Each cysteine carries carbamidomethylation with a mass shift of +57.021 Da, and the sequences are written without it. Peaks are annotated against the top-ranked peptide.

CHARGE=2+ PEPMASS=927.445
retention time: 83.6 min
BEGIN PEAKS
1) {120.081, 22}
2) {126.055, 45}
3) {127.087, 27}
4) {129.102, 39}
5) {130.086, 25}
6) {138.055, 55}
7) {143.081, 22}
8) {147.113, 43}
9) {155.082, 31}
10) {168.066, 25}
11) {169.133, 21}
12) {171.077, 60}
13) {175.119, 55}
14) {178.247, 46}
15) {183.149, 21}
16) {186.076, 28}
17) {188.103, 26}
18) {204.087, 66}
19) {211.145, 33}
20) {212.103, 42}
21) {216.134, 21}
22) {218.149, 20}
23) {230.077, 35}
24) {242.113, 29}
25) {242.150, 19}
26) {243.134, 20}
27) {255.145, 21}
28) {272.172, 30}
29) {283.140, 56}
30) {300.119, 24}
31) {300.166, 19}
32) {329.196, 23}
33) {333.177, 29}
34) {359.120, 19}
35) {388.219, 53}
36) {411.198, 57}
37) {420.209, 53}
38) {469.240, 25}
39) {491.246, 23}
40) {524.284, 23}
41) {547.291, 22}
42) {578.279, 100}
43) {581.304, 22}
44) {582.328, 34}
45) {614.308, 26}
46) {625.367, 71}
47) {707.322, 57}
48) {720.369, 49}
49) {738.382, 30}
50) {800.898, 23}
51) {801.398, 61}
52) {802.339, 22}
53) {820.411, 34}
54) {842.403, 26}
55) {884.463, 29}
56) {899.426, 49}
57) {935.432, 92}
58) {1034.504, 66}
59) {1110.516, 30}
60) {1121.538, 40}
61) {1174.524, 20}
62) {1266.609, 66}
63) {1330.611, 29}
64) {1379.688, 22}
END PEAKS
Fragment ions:
- y1, 175.119
- y2, 272.172
- y3, 329.196
- y6, 614.308
- y8, 842.403
- y9, 899.426
- y11, 1174.524
- y13, 1330.611
- b2, 155.082
- b3, 212.103
- b4, 283.140
- b5, 411.198
- b6, 524.284
- b7, 581.304
- y2-17, 255.145
- y11-64, 1110.516
- y13-64, 1266.609
- y14-64, 1379.688
- a2, 127.087
Sequence: (+26)-AGGAQLGVM(ox)QGPMGPMGPR (90%)
PTMs: an acetaldehyde adduct on the N-terminus and oxidation on M9; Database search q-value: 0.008; Source protein: Collagen alpha-1(II) chain (COL2A1, P02458); Protein positions: 191-209; Organism: Homo sapiens; Measured neutral mass: 1852.875 Da

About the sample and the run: Organism: Homo sapiens. Conditions of this sample: material: intervertebral disc; extract: 4M guanidine hydrochloride extract, tryptic peptides; fraction: high pH reversed-phase fraction 2. Digestion protease: trypsin. MS/MS on Orbitrap Fusion Lumos, fragmentation by HCD.